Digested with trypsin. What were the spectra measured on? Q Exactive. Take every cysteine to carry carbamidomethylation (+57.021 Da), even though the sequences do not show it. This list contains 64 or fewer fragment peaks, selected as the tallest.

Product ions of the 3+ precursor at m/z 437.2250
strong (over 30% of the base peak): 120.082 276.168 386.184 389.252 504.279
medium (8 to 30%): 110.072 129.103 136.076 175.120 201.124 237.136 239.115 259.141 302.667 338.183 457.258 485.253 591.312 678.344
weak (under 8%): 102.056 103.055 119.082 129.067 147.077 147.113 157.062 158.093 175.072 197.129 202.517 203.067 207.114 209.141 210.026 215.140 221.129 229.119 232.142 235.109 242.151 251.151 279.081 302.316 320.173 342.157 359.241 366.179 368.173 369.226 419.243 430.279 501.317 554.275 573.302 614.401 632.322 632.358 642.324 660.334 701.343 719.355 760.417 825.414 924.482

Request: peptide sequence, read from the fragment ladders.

Since the precursor at m/z 437.2250 has charge 3+, its neutral mass is 1308.653 Da.

y series from the C-terminal end, starting value H2O + H+ (19.018):
y1 175.120: +156.102 = R
y2 276.168: +101.048 = T
y3 389.252: +113.084 = L/I
y4 504.279: +115.027 = D
y5 591.312: +87.033 = S
y6 678.344: +87.032 = S
y7 825.414: +147.070 = F
y8 924.482: +99.068 = V
Whole peptide (MH+) minus the last y ion: 385.18 = an unresolved gap

Stepping through the b ions from the N-terminus, beginning from a proton (1.007):
b? 386.184: +385.177 = an unresolved gap
b? 485.253: +99.069 = V
b? 632.322: +147.069 = F
b? 719.355: +87.033 = S

Reading, N- to C-terminus: {385.177}VFSSDLTR (unresolved stretches are given as masses). Leu and Ile weigh the same, so both are written L.

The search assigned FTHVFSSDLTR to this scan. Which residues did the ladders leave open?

The gap of 385.177 is FTH, calculated 385.175.
The peptide's calculated mass is 1308.646 Da.

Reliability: 99%
Explained peaks:
110.072,Imm-H
120.082,Imm-F
147.077,internal-SS-CO
157.062,internal-SS-H2O
158.093,y1-NH3
175.072,internal-SS
175.120,y1
197.129,internal-LT-H2O
201.124,internal-DL-CO
203.067,internal-SD
207.114,internal-FS-CO
209.141,internal-HV-CO
215.140,internal-LT
221.129,a2
229.119,internal-DL
235.109,internal-FS
237.136,internal-HV
239.115,internal-TH
259.141,y2-NH3
276.168,y2
320.173,internal-THV-H2O
338.183,internal-THV
368.173,b3-H2O
386.184,b3
389.252,y3
457.258,a4
485.253,b4
504.279,y4
573.302,y5-H2O
591.312,y5
632.322,b5
660.334,y6-H2O
678.344,y6
701.343,b6-H2O
719.355,b6
825.414,y7
924.482,y8